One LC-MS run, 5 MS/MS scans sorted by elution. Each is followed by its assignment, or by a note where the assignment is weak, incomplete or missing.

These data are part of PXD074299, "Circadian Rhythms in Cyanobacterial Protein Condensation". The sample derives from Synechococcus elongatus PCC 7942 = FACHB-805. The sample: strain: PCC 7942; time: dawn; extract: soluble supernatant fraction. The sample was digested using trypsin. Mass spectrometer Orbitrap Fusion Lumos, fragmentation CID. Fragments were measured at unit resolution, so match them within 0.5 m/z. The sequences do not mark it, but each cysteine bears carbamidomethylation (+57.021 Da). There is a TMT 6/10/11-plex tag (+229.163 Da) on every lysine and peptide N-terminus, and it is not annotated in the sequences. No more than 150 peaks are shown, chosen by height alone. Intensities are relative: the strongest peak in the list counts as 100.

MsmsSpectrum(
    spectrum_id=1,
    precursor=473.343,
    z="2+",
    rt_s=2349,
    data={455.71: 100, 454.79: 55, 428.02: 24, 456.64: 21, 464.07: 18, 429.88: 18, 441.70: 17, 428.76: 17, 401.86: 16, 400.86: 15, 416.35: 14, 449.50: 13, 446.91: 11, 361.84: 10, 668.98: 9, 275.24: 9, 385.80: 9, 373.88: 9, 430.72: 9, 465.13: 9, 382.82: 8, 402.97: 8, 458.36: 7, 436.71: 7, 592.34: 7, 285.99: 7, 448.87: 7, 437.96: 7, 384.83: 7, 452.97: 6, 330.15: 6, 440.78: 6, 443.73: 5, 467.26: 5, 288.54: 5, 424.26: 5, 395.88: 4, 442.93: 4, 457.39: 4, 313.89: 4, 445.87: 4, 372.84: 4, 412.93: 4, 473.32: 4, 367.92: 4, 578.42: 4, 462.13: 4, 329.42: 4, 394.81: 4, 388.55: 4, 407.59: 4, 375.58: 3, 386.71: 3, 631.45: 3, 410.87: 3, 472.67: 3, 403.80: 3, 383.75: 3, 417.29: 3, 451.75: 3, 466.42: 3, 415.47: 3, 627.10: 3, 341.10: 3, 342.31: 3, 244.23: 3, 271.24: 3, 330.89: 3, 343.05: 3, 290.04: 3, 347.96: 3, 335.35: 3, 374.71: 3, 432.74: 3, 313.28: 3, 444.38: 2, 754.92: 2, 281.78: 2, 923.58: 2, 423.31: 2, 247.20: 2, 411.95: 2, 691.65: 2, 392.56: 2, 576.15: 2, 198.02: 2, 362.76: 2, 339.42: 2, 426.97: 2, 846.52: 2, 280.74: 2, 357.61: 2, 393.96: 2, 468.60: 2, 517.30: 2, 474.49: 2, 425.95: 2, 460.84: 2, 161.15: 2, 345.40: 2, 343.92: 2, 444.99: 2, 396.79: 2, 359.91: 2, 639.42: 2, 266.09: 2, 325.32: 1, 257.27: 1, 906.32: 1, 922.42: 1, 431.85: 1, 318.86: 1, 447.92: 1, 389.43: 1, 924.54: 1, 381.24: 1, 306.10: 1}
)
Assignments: no assignments
Peptide: unknown

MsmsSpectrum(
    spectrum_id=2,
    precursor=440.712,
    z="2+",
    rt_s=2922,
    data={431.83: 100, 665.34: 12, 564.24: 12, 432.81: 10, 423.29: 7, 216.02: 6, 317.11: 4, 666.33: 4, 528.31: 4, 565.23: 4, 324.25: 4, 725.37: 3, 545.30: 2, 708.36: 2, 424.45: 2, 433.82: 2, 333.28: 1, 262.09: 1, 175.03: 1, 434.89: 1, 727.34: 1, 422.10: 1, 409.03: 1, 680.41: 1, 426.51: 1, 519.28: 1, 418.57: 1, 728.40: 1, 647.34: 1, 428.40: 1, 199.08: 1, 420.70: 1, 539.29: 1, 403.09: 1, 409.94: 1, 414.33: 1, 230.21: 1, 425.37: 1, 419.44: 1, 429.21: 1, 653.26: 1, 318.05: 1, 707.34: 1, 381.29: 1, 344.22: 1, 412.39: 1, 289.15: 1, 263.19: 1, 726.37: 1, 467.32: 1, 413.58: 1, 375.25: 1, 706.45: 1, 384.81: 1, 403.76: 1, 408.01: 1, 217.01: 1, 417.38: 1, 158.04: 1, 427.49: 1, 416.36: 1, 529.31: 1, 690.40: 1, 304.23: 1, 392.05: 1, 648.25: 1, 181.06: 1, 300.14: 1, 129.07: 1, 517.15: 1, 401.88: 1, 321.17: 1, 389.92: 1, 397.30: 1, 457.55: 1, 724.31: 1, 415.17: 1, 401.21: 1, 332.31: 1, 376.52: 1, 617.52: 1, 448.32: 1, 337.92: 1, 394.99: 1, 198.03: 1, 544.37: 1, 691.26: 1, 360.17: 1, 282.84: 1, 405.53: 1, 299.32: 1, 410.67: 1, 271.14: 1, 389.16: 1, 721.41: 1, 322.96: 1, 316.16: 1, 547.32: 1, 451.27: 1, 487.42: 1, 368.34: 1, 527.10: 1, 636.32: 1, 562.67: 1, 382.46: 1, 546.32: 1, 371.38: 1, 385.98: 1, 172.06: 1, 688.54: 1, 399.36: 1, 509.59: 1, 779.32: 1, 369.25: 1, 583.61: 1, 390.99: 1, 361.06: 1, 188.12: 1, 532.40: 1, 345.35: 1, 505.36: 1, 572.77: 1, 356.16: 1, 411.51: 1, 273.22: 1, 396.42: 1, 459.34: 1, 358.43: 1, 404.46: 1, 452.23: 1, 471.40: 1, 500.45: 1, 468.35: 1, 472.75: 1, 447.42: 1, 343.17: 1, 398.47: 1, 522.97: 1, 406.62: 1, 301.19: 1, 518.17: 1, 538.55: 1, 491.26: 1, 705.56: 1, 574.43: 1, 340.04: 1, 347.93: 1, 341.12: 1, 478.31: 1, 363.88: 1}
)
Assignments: no assignments
Peptide: not identified

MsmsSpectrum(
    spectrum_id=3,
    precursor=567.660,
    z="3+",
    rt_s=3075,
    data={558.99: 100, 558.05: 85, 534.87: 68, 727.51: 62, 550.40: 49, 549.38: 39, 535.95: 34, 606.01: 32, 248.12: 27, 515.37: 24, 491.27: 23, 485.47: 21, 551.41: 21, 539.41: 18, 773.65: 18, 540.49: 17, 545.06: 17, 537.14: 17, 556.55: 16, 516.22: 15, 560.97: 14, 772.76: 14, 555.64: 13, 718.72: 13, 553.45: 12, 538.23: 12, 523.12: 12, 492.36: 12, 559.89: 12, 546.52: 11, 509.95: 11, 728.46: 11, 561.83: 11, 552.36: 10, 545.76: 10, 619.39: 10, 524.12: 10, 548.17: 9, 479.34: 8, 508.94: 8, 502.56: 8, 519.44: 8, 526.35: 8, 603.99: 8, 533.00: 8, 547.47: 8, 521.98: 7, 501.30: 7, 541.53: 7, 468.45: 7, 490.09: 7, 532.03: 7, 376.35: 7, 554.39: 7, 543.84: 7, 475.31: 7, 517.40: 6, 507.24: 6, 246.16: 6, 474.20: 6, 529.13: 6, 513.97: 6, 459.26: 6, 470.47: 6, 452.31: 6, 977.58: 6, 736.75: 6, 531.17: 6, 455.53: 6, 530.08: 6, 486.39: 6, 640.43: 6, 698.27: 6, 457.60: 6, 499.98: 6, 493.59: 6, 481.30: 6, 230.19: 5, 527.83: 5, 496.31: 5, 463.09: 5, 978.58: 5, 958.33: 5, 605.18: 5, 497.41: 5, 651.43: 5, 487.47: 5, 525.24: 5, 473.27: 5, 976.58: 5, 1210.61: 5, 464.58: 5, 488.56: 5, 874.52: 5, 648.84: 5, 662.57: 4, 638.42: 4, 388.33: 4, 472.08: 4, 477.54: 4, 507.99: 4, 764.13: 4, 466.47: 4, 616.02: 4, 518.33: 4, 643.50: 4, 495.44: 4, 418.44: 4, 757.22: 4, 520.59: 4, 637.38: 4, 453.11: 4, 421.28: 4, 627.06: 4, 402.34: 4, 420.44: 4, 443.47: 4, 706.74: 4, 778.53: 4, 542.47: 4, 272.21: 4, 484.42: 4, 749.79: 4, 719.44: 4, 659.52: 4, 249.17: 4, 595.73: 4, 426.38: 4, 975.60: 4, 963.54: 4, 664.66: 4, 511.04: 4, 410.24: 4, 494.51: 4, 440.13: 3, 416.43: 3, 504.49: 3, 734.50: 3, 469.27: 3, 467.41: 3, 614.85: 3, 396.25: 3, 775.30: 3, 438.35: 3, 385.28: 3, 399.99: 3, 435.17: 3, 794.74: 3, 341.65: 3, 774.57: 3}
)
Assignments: no assignments
Peptide: no confident match

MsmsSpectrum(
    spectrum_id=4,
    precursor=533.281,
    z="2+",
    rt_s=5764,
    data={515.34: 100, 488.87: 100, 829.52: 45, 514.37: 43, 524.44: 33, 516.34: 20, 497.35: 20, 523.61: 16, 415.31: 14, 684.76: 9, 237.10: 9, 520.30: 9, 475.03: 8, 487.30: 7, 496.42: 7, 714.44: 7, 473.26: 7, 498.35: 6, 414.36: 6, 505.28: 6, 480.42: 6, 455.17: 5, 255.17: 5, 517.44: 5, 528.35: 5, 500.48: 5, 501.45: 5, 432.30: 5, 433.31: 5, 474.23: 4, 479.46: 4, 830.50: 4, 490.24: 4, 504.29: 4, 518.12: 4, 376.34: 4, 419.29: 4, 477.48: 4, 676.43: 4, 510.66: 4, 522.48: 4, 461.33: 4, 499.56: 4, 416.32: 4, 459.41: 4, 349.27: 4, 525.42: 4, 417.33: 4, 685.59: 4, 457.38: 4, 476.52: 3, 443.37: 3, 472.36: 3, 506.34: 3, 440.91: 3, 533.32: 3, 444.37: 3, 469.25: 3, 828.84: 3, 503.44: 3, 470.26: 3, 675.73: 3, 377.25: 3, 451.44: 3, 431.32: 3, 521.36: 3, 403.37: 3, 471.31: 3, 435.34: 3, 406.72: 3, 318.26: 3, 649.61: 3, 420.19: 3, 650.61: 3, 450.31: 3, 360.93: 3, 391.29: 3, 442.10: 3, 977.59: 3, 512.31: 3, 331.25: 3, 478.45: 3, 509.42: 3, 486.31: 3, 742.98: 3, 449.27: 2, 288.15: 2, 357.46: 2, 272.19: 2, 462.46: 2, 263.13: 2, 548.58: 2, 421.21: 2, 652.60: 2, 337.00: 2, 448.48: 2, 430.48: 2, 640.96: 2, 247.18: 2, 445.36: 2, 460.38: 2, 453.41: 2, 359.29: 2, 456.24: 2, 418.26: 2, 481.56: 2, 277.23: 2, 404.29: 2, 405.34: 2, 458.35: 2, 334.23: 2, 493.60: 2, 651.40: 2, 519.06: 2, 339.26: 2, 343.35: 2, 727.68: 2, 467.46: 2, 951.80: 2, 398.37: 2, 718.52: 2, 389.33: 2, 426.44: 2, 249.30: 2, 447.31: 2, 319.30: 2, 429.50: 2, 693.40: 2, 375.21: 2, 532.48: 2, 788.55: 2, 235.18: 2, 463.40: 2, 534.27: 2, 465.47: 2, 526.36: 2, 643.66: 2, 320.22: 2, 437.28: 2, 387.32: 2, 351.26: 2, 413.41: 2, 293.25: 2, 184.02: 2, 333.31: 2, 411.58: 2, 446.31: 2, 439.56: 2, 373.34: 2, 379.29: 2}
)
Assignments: no assignments
Peptide: no peptide assigned

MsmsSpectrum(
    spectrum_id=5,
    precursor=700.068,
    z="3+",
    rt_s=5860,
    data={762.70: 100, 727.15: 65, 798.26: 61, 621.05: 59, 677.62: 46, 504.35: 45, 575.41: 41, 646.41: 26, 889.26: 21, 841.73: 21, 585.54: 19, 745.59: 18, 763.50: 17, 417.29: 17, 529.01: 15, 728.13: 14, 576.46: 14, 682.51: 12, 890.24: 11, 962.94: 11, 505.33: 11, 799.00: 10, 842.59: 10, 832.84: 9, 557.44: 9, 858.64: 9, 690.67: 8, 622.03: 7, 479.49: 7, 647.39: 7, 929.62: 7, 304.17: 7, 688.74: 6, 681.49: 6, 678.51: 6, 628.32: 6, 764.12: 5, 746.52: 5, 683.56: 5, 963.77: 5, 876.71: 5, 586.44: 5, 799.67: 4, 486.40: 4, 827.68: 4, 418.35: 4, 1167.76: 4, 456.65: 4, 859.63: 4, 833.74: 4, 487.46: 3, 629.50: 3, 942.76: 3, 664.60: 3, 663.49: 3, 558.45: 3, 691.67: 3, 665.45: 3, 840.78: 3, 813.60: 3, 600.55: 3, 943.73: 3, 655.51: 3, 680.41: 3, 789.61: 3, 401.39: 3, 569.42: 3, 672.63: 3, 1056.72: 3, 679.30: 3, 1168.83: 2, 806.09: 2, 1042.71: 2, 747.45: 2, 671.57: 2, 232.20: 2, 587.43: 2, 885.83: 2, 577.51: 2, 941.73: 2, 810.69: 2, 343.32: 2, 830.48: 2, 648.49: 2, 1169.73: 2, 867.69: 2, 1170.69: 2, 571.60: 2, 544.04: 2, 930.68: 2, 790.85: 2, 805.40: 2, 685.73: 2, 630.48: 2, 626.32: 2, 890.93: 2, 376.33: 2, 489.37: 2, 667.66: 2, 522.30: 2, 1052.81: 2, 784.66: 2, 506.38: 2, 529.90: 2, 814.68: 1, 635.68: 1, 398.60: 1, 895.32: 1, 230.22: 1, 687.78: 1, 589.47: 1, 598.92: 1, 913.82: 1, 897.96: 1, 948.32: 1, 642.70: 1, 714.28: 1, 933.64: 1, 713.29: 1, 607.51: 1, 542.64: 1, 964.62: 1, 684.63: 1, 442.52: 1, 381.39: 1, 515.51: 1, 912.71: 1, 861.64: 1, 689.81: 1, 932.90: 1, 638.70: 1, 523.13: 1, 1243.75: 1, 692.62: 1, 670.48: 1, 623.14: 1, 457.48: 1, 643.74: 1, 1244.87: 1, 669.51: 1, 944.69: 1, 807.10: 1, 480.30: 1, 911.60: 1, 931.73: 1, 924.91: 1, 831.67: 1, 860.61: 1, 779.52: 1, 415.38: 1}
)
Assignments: [(304.17, "y2 +ER"), (417.29, "y3 +L"), (504.35, "y4 +S"), (575.41, "y5 +A"), (646.41, "y6 +A"), (745.59, "y7 +V"), (858.64, "y8 +L"), (929.62, "y9 +A"), (1042.71, "y10 +L"), (1056.72, "b7"), (529.01, "b7(2+)"), (585.54, "b8(2+) +L"), (621.05, "b9(2+) +A"), (677.62, "b10(2+) +L"), (727.15, "b11(2+) +V"), (762.70, "b12(2+) +A"), (798.26, "b13(2+) +A"), (841.73, "b14(2+) +S"), (962.94, "b16(2+) +LE"), (486.40, "y4-H2O"), (557.44, "y5-H2O"), (832.84, "b14-H2O(2+)"), (889.26, "b15-H2O(2+)"), (418.35, "y3+i"), (505.33, "y4+i"), (576.46, "y5+i"), (647.39, "y6+i"), (746.52, "y7+i"), (859.63, "y8+i"), (930.68, "y9+i")]
Peptide: HAEYVQVLALVAASLER (confident)